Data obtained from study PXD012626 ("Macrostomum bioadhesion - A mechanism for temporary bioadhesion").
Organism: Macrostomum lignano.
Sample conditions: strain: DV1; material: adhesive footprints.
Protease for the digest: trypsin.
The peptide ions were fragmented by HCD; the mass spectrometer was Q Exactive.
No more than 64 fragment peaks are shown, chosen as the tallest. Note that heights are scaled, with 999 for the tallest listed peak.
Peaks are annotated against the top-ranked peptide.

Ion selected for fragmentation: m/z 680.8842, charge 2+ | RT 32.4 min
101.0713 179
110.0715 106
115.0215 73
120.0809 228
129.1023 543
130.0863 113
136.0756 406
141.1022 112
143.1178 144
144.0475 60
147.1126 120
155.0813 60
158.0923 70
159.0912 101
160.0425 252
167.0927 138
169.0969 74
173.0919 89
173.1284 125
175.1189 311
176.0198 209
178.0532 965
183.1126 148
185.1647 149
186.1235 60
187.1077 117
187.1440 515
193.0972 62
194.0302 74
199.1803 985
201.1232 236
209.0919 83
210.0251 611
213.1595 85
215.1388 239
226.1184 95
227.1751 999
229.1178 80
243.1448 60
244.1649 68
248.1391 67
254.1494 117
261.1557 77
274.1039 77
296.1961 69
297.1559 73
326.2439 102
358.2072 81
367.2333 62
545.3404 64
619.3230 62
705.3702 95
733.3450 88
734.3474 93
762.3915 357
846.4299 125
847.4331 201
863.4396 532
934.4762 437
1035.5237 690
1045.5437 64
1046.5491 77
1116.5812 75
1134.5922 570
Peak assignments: 155.08 -> internal TA-H2O, 158.09 -> y1-NH3, 173.09 -> internal TA, 173.13 -> internal VT-CO, 175.12 -> y1, 183.11 -> internal VT-H2O, 185.16 -> internal IV-CO, 199.18 -> a2, 201.12 -> internal VT, 213.16 -> internal IV, 227.18 -> b2, 326.24 -> b3, 545.34 -> y5, 705.37 -> y6, 762.39 -> y7, 863.44 -> y8, 934.48 -> y9, 1035.52 -> y10, 1116.58 -> y11-H2O, 1134.59 -> y11
Matches: {"IIVTATGC(cam)SGIIR": 0.99}
Matched intensity: 46%
Backbone bonds with an ion: 8 of 12
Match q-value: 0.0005